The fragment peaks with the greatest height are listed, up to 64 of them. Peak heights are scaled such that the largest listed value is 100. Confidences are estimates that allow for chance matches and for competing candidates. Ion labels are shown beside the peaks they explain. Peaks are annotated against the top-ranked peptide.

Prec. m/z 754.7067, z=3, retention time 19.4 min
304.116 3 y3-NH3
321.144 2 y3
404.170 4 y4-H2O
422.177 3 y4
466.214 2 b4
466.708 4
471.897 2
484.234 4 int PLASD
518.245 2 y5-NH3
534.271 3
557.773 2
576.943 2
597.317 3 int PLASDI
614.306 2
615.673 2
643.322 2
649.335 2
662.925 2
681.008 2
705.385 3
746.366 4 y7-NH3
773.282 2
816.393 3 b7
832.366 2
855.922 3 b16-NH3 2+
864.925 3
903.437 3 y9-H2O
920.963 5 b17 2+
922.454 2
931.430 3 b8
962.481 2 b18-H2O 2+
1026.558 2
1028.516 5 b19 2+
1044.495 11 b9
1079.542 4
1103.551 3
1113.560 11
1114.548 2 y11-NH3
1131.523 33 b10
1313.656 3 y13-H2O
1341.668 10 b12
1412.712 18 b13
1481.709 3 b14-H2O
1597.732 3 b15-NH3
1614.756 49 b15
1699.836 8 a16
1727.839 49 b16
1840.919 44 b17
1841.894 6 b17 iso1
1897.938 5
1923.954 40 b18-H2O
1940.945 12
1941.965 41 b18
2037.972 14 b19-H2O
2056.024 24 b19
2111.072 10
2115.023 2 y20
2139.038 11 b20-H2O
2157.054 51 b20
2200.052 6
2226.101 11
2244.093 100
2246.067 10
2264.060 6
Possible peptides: {"FNFGRGHDLSPLASDILTNTS": 0.99}
Modifications: none
Elemental formula: C99H152N28O33
Monoisotopic mass: 2261.1077 Da
Error: -4.1 ppm
Backbone bonds with an ion: 14 of 20
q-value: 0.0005
Observed mass: 2261.098 Da
Residues the ladder does not order: N2-G4, R5-H7, P11-L12, S14-D15

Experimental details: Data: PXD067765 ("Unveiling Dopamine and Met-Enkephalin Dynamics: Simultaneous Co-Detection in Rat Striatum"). The origin of the sample is Rattus norvegicus. Released neuropeptides captured on C18 microbeads placed on striatal slices, eluted and analysed by nanoLC-nanoESI-TIMS-MS/MS on a Bruker timsTOF Pro 2. The sample: material: striatal slice releasate; extract: C18 microbead capture. The peptides were analyzed without enzymatic digestion. Acquisition instrument: timsTOF Pro 2.